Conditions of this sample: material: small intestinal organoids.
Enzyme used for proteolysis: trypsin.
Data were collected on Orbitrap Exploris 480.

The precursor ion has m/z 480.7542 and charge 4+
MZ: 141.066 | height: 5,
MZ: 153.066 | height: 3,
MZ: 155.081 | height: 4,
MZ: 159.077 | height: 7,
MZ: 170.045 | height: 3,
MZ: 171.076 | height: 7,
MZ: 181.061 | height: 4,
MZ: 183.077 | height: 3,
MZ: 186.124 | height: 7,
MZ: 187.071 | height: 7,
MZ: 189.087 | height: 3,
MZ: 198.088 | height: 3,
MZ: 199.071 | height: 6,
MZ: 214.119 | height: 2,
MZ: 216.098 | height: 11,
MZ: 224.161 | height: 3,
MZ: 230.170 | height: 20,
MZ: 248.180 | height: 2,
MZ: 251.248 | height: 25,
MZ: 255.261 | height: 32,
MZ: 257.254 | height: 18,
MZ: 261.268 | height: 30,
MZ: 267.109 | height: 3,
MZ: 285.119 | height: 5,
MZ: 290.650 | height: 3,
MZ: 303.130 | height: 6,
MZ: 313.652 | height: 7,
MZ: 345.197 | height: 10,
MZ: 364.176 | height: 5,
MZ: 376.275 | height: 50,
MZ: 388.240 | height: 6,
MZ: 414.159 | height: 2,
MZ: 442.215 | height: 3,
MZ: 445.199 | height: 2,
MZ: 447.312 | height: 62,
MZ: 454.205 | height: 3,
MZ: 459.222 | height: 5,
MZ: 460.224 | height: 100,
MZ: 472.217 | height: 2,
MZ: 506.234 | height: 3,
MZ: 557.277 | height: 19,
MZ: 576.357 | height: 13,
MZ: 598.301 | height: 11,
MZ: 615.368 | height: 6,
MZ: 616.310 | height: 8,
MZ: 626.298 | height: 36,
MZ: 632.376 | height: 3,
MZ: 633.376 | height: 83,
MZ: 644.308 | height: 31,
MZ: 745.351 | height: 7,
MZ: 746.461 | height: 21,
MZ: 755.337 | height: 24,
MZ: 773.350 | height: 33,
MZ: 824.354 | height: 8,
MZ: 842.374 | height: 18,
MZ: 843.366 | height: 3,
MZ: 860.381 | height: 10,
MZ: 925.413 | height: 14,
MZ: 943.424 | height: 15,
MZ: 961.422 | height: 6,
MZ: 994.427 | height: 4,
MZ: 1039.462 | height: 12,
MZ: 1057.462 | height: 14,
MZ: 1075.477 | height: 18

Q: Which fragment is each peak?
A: b2 (460.224), y4 (633.376), y2 (447.312), y1 (376.275), b4-H2O (626.298), b5 (773.350), b4 (644.308), b5-H2O (755.337), y5 (746.461), whole tag (230.170), b3 (557.277), b8 (1075.477), b6-H2O (842.374), b7-H2O (943.424), b8-H2O (1057.462), y3 (576.357), int TN (216.098), b6 (860.381), b1 (345.197), a4 (616.310), int NV-CO (186.124), int ST-H2O (171.076), int GE (187.071), a5 (745.351), int GE-CO (159.077), b7 (961.422), y4-H2O (615.368), int STN (303.130), int STN-H2O (285.119), b2-H2O (442.215), int ST (189.087), y2++ (224.161), int TN-H2O (198.088), int NV (214.119)

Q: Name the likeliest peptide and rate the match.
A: (tmt)-DDPSQ(deam)STNVLGEAK(tmt) (confidence 0.99)

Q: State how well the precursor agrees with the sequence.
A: By calculation the m/z is 480.7545, which means an error of -0.7 ppm.

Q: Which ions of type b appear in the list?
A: b1, b2, b3, b4, b5, b6, b7 and b8.

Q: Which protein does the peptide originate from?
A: Immunoglobulin G-binding protein A (spa, P38507, Staphylococcus aureus), residues 131 to 144.

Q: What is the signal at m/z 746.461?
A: m/z 746.461 represents y5, namely the last 5 residues (LGEAK), charge 1+.